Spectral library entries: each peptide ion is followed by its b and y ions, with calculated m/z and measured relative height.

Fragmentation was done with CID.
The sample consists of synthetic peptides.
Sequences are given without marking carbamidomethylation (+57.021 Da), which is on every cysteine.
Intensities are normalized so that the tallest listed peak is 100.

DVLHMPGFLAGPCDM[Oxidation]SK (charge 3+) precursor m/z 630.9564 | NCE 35
377.149 40 y6^2
381.180 2 y3
405.660 45 y7^2
441.178 29 y8^2
449.218 6 b8^2
496.207 6 y4
497.720 10 y9^2
505.760 58 b9^2
541.279 100 b10^2
569.789 56 b11^2
596.286 3 b5
599.765 1 y11^2
618.316 4 b12^2
648.292 1 y12^2
656.238 4 y5
698.331 2 b13^2
753.291 59 y6
755.844 5 b14^2
810.312 76 y7
829.362 5 b15^2
838.883 2 y15^2
872.878 4 b16^2
881.349 24 y8
897.429 13 b8
994.433 2 y9
1010.513 15 b9
1081.550 16 b10
1138.571 11 b11

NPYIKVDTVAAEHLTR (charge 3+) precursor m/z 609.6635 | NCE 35
175.119 6 y1
195.129 4 y3^2
212.103 4 b2
263.658 12 y4^2
276.167 10 y2
328.180 6 y5^2
358.211 15 b6^2
363.698 15 y6^2
375.166 18 b3
389.251 18 y3
399.217 25 y7^2
415.724 4 b7^2
448.751 18 y8^2
466.248 7 b8^2
488.250 15 b4
499.275 32 y9^2
515.782 12 b9^2
526.310 49 y4
551.301 14 b10^2
556.788 31 y10^2
586.819 8 b11^2
616.345 6 b5
651.340 10 b12^2
655.352 36 y5
670.370 47 y12^2
715.414 10 b6
719.870 10 b13^2
726.389 94 y6
776.412 12 b14^2
797.426 100 y7
808.444 46 y14^2
826.936 10 b15^2
830.441 7 b7
856.970 11 y15^2
896.495 11 y8
931.488 6 b8
997.543 7 y9
1030.557 6 b9
1101.594 3 b10
1112.569 6 y10
1211.638 4 y11
1301.674 3 b12

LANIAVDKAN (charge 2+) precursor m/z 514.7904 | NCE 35
185.128 4 b2
204.098 4 y2
299.171 21 b3
332.193 6 y3
412.255 31 b4
413.245 10 b8^2
422.730 10 y8^2
447.220 33 y4
448.764 13 b9^2
458.248 12 y9^2
483.293 29 b5
546.288 48 y5
582.361 27 b6
617.325 100 y6
697.388 10 b7
730.409 10 y7
825.483 6 b8
844.452 13 y8
896.520 33 b9

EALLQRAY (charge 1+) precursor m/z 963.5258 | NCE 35
314.171 3 b3
409.219 7 y3
427.255 2 b4
537.278 8 y4
555.314 2 b5
650.362 5 y5
711.415 49 b6
763.446 9 y6
782.452 43 b7
834.483 100 y7

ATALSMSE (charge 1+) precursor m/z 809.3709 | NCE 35
235.092 5 y2
357.213 13 b4
366.133 6 y3
444.245 94 b5
453.165 32 y4
566.249 29 y5
575.286 100 b6
637.286 29 y6
662.318 52 b7
738.334 2 y7

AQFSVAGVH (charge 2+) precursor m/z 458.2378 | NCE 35
156.077 2 y1
200.103 41 b2
312.167 10 y3
347.171 15 b3
358.690 3 y7^2
383.204 20 y4
422.719 3 y8^2
434.203 7 b4
482.272 8 y5
533.272 7 b5
569.304 28 y6
604.309 4 b6
716.373 100 y7
760.399 1 b8